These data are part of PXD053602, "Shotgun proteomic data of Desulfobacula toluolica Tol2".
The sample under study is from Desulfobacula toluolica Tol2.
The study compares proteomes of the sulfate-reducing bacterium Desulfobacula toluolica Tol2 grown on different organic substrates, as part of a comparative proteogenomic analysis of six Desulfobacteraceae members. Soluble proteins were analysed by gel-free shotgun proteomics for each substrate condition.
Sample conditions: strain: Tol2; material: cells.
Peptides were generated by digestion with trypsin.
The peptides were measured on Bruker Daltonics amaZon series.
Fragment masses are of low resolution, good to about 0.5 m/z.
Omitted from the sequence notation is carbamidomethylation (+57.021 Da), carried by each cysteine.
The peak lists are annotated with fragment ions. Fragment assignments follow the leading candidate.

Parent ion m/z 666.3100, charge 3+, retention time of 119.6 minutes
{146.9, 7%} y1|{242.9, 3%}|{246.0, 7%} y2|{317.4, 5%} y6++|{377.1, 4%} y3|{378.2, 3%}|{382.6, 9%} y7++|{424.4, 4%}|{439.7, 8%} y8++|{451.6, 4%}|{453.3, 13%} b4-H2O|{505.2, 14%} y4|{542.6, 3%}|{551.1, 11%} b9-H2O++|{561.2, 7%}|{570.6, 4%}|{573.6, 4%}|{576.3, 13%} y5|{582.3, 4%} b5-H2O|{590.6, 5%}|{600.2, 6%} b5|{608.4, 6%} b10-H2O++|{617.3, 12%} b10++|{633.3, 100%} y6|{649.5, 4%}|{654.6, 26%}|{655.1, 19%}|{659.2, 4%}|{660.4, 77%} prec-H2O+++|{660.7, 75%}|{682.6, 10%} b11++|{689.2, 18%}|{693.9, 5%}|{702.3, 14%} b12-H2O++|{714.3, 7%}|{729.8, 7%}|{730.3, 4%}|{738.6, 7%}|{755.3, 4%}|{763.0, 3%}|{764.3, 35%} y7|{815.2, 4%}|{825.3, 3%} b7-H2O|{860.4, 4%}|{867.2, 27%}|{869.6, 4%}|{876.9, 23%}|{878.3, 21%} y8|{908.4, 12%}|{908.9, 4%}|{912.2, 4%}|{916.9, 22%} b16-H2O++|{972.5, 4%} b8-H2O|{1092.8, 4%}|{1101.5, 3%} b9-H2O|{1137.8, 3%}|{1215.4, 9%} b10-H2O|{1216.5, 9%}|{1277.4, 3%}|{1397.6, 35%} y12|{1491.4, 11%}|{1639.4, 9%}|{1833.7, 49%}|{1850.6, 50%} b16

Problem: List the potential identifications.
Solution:
1) EIDLEDKFENMGAQMVK [high]

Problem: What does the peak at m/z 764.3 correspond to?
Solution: Identity of m/z 764.3: y7 - the last 7 residues (MGAQMVK), charge 1+.